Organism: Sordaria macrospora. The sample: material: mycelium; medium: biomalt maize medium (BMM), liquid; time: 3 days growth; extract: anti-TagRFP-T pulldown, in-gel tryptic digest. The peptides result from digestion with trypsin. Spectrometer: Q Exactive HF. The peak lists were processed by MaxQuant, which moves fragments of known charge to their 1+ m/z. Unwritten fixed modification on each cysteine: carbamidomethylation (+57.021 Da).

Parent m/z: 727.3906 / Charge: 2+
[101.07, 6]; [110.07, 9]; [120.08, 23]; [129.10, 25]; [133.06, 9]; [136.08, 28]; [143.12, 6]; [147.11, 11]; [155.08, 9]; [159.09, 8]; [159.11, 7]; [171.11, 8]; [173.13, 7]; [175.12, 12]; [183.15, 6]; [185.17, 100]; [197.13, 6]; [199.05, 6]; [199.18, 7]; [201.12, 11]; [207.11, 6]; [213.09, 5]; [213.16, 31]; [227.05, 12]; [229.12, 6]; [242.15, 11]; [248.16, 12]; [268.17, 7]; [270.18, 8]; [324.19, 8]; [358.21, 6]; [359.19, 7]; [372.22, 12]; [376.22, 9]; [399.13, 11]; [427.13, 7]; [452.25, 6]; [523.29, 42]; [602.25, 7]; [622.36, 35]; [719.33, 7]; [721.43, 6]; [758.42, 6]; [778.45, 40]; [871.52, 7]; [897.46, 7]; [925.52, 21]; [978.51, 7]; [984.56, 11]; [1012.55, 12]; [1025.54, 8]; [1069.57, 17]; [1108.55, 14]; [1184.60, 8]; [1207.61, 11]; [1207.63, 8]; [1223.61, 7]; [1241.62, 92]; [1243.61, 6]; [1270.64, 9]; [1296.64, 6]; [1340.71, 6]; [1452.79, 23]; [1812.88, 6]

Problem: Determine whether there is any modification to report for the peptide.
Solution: Yes, it carries deamidation on N4.

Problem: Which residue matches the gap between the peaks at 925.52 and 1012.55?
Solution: The separation is 87.03, consistent with serine (S) at residue mass 87.03.

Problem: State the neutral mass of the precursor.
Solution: By the relation M = (m/z − 1.00728) × 2, M is 1452.767 Da.

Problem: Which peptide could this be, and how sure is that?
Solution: IVGN[Deamidated]GSFGVVFQTK
Probability: 99%
Lower-ranked matches: none

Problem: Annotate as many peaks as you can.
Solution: {"101.07": "immonium Q", "120.08": "immonium F", "129.10": "y1-H2O", "147.11": "y1", "185.17": "a2", "213.16": "b2", "248.16": "y2", "270.18": "b3", "358.21": "y3-H2O", "359.19": "y3-NH3", "376.22": "y3", "523.29": "y4", "622.36": "y5", "721.43": "y6", "778.45": "y7", "925.52": "y8", "1012.55": "y9", "1069.57": "y10", "1184.60": "y11", "1223.61": "y12-H2O", "1241.62": "y12"}

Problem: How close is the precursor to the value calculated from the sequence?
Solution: By calculation the m/z is 727.3879, which means an error of +3.7 ppm.